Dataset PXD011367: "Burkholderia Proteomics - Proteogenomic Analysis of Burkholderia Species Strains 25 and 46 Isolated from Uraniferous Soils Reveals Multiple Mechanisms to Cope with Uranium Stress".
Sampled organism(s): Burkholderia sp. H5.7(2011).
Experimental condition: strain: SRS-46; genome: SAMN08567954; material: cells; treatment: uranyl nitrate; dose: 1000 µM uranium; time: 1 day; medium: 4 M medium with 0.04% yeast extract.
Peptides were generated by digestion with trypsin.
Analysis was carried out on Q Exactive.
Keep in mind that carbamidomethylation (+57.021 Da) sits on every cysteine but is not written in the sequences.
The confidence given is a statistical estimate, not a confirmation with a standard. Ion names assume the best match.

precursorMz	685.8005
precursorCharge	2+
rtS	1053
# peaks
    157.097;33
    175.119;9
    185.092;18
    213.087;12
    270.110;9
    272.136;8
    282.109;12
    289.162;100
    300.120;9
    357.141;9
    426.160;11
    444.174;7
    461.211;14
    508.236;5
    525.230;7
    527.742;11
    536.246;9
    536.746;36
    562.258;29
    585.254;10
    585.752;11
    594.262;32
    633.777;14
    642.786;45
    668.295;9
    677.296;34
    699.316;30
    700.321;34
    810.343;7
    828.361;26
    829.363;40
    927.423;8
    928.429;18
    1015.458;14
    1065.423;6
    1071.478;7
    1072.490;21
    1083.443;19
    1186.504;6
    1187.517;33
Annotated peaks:
y1 +R: 175.12
y2 +N: 289.16
y4 +GD: 461.21
y5 +T: 562.26
y6 +H: 699.32
y7 +E: 828.36
y8 +V: 927.42
y10 +GS: 1071.48
y10²⁺: 536.25
y11 +D: 1186.50
b2 +SP: 185.09
b3 +D: 300.12
b4 +G: 357.14
b5 +S: 444.17
y2-NH3: 272.14
y7-H2O: 810.34
y12-NH3²⁺: 633.78
b3-H2O: 282.11
b5-H2O: 426.16
b6-H2O: 525.23
a2: 157.10
internal-PD: 213.09
internal-PDG: 270.11
internal-PDGSVE: 585.25
Likeliest peptide: SPDGSVEHTGDNR
Match probability: 99%
Mods: none
Mass error: +0.4 ppm
Intensity explained: 52%
Bonds covered: 10 of 12
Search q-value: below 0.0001
Observed mass: 1369.586 Da